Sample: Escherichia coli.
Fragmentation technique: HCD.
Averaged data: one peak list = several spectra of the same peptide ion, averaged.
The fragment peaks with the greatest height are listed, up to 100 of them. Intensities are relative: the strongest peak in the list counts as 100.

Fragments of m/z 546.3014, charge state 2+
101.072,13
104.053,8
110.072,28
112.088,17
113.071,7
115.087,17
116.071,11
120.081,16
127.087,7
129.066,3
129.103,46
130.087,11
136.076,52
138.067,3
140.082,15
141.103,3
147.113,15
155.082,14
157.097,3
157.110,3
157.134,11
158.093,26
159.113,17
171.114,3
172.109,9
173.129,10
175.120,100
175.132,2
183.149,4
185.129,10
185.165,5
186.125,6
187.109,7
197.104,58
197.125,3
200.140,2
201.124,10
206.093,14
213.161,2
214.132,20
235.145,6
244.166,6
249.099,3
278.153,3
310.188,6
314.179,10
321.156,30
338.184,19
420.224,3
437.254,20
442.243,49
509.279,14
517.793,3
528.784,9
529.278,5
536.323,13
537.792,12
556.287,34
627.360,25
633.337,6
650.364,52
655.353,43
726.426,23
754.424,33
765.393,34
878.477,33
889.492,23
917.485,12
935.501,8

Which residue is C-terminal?
R, that is, arginine.

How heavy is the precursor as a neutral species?
1090.588 Da, where the mass equals 2 times (m/z − 1.00728).

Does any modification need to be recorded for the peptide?
Modifications to report: none.

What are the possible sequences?
GRLDNVVYR
ID confidence: firm

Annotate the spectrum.
m/z 175.12: y1
m/z 197.10: b2-NH3
m/z 650.36: y5
m/z 136.08: imm. Y
m/z 442.24: b4
m/z 655.35: b6
m/z 765.39: y6
m/z 556.29: b5
m/z 878.48: y7
m/z 754.42: b7
m/z 321.16: y2-NH3
m/z 158.09: y1-NH3
m/z 627.36: a6
m/z 889.49: a8
m/z 726.43: a7
m/z 437.25: y3
m/z 214.13: b2
m/z 338.18: y2
m/z 112.09: imm. R-NH3
m/z 509.28: y8-NH3^2
m/z 536.32: y4
m/z 537.79: parent-NH3^2
m/z 917.49: b8
m/z 633.34: y5-NH3
m/z 310.19: b3-NH3
m/z 420.22: y3-NH3
m/z 517.79: y8^2
m/z 157.11: y1-H2O

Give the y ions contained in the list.
y1, y2, y3, y4, y5, y6, y7 and y8.